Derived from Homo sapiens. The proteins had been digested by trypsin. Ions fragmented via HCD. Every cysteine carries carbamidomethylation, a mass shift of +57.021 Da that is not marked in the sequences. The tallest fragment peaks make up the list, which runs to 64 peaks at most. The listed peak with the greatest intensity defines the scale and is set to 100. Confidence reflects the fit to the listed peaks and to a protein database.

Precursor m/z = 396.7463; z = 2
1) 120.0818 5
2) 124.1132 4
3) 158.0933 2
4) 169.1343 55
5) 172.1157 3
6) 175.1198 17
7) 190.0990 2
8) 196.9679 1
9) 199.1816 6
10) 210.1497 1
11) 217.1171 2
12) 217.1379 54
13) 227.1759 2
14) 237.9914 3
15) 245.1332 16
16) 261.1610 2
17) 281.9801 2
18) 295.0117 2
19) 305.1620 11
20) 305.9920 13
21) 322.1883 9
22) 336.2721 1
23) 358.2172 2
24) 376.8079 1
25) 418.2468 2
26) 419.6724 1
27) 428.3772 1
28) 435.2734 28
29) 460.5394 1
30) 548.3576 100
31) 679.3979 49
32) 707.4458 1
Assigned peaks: 175.1198 y1, 322.1883 y2, 435.2734 y3, 548.3576 y4, 679.3979 y5, 245.1332 b2, 358.2172 b3, 158.0933 y1-NH3, 305.1620 y2-NH3, 418.2468 y3-NH3, 217.1379 a2, 199.1816 int(II-CO), 227.1759 int(II), 261.1610 int(IF), 120.0818 Imm-F
Sequence: IMIIFR (0.50) or IMILFR (0.50)
These differ only by I and L, which have the same mass.